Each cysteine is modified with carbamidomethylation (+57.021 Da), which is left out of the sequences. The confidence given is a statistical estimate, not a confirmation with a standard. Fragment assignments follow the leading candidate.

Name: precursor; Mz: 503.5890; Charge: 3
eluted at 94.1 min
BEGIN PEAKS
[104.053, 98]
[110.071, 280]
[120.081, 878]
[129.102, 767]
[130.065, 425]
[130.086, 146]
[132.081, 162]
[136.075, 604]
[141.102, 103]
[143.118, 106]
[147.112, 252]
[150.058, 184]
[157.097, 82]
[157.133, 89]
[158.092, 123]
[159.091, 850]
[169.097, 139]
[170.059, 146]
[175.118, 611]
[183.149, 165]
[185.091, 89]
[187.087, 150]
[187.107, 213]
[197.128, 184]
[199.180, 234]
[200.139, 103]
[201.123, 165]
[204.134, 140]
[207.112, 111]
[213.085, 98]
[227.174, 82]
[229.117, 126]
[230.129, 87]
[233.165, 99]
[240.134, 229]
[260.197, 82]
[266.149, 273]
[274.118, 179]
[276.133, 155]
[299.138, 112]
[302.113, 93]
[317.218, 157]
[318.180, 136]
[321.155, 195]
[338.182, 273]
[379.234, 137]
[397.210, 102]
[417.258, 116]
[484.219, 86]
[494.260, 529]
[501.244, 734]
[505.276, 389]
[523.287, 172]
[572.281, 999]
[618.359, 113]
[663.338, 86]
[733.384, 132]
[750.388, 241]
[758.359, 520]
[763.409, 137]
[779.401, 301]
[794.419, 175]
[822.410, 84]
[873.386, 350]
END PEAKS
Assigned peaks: [(175.118, "y1"), (338.182, "y2"), (501.244, "y3"), (572.281, "y4"), (758.359, "y5"), (873.386, "y6"), (523.287, "b5"), (158.092, "y1-17"), (321.155, "y2-17"), (484.219, "y3-17"), (240.134, "b2-18"), (169.097, "b3-18^2"), (505.276, "b5-18"), (618.359, "b6-18"), (733.384, "b7-18"), (201.123, "int(ID-28)"), (229.117, "int(ID)"), (266.149, "int(PPA)"), (274.118, "int(DW-28)"), (302.113, "int(DW)"), (379.234, "int(PPAI)"), (397.210, "int(PAID)"), (494.260, "int(PPAID)"), (136.075, "Y immonium"), (159.091, "W immonium")]
Rank 1: EKPPAIDWAYYR 99%
Elemental formula: C72H101N17O19 | Calculated mass: 1507.7460 Da | Precursor mass error: -0.5 ppm | Explained intensity: 53% | Backbone bonds with an ion: 7 of 11 | Organism: Mus musculus | Neutral mass: 1507.745 Da | Order not fixed by the main ion series: E1-A5

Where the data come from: organism=Mus musculus. Experimental condition: genotype: wild type. The digestion used trypsin. Acquired on Q Exactive Plus with HCD.